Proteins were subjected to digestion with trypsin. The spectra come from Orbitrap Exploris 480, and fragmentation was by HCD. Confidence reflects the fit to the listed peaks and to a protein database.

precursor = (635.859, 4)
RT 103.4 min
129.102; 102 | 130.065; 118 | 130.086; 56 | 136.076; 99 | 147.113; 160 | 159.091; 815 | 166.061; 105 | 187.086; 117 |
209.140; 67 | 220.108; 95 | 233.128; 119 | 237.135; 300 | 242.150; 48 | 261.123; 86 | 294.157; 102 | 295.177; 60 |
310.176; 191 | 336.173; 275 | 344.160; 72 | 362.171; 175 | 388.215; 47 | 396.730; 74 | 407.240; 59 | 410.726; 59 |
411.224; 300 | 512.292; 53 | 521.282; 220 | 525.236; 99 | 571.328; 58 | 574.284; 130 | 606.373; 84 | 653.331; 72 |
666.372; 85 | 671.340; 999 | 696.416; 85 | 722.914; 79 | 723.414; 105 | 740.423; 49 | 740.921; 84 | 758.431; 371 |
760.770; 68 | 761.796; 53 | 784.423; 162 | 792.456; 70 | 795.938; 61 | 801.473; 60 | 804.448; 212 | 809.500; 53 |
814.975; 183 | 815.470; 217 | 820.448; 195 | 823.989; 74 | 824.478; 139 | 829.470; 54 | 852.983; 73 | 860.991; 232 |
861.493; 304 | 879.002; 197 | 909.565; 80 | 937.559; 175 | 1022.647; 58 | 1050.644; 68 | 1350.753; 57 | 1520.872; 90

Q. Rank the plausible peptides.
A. VHGLNLWLQNRLALQIPYTYK (prob. 0.99)

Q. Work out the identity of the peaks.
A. 129.102 y1-H2O, 130.086 y1-NH3, 136.076 Imm-Y, 147.113 y1, 159.091 Imm-W, 209.140 a2, 233.128 int(PY-CO), 237.135 b2, 242.150 int(LQ), 261.123 int(PY), 294.157 b3, 310.176 y2, 336.173 y5(2+), 344.160 int(PYT-H2O), 362.171 int(PYT), 407.240 b4, 410.726 b7(2+), 411.224 y3, 512.292 int(LQNR), 521.282 b5, 525.236 int(PYTY), 574.284 y4, 653.331 y5-H2O, 666.372 b11(2+), 671.340 y5, 722.914 b12(2+), 723.414 b12(2+) M+1, 740.423 y12(2+), 740.921 y12(2+) M+1, 758.431 b13(2+), 784.423 y6, 792.456 a7, 795.938 y13-NH3(2+), 804.448 y13(2+), 814.975 b14(2+), 815.470 b14(2+) M+1, 820.448 b7, 860.991 y14(2+), 861.493 y14(2+) M+1, 879.002 b15(2+)

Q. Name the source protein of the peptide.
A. Actin-related protein 8 (LOC113494418, A0A7E5VJS1), residues 485 to 505.

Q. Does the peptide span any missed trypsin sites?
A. After R11; 1 in total.